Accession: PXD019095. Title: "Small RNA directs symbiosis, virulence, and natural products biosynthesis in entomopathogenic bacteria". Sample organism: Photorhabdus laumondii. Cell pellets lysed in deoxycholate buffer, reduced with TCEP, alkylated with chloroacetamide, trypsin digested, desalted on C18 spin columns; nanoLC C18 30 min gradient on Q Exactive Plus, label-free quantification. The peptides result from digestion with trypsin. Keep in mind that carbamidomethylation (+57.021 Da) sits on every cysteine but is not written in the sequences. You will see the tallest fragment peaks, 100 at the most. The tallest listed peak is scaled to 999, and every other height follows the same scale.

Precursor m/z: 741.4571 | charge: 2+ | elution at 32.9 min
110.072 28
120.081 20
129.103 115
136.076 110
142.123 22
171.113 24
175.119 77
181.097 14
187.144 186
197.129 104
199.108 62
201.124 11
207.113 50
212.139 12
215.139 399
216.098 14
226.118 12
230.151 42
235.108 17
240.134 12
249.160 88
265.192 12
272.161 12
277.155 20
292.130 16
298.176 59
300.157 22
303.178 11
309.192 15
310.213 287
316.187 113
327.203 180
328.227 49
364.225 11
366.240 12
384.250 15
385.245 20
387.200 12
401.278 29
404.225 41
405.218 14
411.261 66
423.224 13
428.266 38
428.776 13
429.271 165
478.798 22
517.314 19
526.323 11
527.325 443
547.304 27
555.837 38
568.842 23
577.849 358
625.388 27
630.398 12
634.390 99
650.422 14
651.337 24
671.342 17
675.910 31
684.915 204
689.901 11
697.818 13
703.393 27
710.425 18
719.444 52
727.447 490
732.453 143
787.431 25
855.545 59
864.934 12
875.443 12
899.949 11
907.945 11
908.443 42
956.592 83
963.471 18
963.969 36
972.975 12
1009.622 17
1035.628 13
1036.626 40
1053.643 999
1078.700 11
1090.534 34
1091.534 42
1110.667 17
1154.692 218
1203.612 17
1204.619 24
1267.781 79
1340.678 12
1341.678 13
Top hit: ITITPTKPLITQR, 99%
Elemental formula: C67H120N18O19 | Calculated monoisotopic mass: 1480.8977 Da | Precursor error: +1.3 ppm | Protein's organism: Photorhabdus laumondii
Fragment annotation: 175.119 [y1], 303.178 [y2], 404.225 [y3], 517.314 [y4], 630.398 [y5], 727.447 [y6], 364.225 [y6 2+], 855.545 [y7], 956.592 [y8], 478.798 [y8 2+], 1053.643 [y9], 527.325 [y9 2+], 1154.692 [y10], 577.849 [y10 2+], 1267.781 [y11], 634.390 [y11 2+], 684.915 [y12 2+], 215.139 [b2], 328.227 [b3], 429.271 [b4], 526.323 [b5], 1078.700 [b10], 387.200 [y3-NH3], 710.425 [y6-NH3], 1035.628 [y9-H2O], 1036.626 [y9-NH3], 568.842 [y10-H2O 2+], 625.388 [y11-H2O 2+], 675.910 [y12-H2O 2+], 197.129 [b2-H2O], 310.213 [b3-H2O], 411.261 [b4-H2O], 187.144 [a2], 401.278 [a4], 732.453 [precursor-H2O 2+], 171.113 [internal TP-CO], 181.097 [internal TP-H2O], 199.108 [internal TP], 212.139 [internal TK-H2O], 230.151 [internal TK], 298.176 [internal TIT-H2O], 300.157 [internal TPT], 309.192 [internal PTK-H2O], 316.187 [internal TIT], 327.203 [internal PTK], 650.422 [internal PTKPLI]
Probable second peptide in the scan: IYQSTTNAHINTGDGVGMALR, 3+, precursor 740.37. Ions: 277.155 [b2], 405.218 [b3], 547.304 [y5], 703.393 [y7], 875.443 [y9], 1090.534 [y11], 1203.612 [y12], 1340.678 [y13]